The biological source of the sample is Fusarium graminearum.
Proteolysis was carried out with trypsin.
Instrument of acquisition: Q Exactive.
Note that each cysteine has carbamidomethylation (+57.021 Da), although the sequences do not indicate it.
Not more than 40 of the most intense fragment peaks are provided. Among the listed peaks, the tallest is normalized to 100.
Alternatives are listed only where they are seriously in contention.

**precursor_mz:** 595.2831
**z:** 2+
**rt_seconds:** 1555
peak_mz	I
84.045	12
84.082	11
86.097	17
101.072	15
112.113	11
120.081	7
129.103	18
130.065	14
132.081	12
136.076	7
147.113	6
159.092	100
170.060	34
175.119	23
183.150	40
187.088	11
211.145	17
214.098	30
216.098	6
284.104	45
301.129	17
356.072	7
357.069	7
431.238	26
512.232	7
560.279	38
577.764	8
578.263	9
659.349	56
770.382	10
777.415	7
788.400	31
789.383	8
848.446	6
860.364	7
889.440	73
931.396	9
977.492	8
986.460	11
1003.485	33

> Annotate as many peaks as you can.
84.045 is imm. E-H2O, 159.092 is imm. W, 175.119 is y(1), 216.098 is int NT, 284.104 is b(2)-NH3, 301.129 is b(2), 431.238 is y(4), 560.279 is y(5), 659.349 is y(6), 770.382 is y(7)-H2O, 788.400 is y(7), 889.440 is y(8), 986.460 is y(9)-NH3, 1003.485 is y(9)

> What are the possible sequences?
  WNTEVENAAR - 0.99

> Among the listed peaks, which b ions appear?
b2.